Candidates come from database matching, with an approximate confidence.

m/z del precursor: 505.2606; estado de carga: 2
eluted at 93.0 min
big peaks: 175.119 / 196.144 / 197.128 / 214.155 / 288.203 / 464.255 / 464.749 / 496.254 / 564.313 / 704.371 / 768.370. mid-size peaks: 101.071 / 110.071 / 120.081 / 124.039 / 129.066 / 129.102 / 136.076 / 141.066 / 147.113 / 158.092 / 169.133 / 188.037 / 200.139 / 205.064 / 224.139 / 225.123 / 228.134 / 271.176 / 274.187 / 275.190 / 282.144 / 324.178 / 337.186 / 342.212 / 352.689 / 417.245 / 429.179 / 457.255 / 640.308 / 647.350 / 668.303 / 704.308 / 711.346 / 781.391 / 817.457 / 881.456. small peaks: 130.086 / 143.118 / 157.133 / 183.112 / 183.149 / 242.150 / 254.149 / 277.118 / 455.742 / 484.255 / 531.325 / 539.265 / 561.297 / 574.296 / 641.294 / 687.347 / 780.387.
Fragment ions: 704.371 -> y6-CH4SO, 564.313 -> y4, 288.203 -> y2, 175.119 -> y1, 768.370 -> y6, 214.155 -> a2, 496.254 -> p-H2O²⁺, 417.245 -> y3, 224.139 -> b2-H2O, 120.081 -> immonium F, 225.123 -> b2-NH3, 429.179 -> b4-NH3, 817.457 -> y7-CH4SO, 101.071 -> a1, 704.308 -> b6-H2O, 271.176 -> a3, 881.456 -> y7, 647.350 -> y5-CH4SO, 205.064 -> GM[+15.9949] internal, 282.144 -> b3-NH3, 711.346 -> y5, 158.092 -> y1-NH3, 277.118 -> FE internal, 242.150 -> b2
Plausible peptides:
#1 QLGM[+15.9949]FELR (confidence 0.99)
Modifications: oxidation on M4; Formula: C44H72N12O13S; Cleavages seen: 7 of 7; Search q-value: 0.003; Neutral mass: 1008.507 Da

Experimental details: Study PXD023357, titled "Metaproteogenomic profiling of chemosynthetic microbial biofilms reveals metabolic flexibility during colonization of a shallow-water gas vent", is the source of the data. Sample conditions: organism: microbial mat metagenome (Epsilon- and Gammaproteobacteria); material: filamentous microbial biofilm; setting: shallow-water marine gas vent, about 3 m depth; extract: total protein, Laemmli buffer and urea, in-gel trypsin digest; method: label-free nanoLC-MS/MS, C18, Q Exactive HF, data-dependent acquisition. Digestion protease: trypsin.